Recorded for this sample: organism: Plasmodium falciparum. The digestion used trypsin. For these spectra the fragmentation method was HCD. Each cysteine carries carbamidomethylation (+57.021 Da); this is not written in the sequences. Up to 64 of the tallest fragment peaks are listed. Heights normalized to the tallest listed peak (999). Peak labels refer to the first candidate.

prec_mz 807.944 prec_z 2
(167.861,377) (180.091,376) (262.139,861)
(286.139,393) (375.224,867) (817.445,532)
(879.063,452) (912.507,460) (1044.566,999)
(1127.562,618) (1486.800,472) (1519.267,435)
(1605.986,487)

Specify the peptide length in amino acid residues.
The peptide is 14 residues long.

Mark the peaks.
y2+	262.139
y3+	375.224
y7+	817.445
b8+	912.507
y9+	1044.566
b10+	1127.562
y13+	1486.800

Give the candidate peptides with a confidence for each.
KNNTININNTIIDK
Estimated confidence: 99%

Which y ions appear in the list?
y2, y3, y7, y9 and y13.

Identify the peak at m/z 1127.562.
Identity of m/z 1127.562: b10+ - the first 10 residues (KNNTININNT), charge 1+.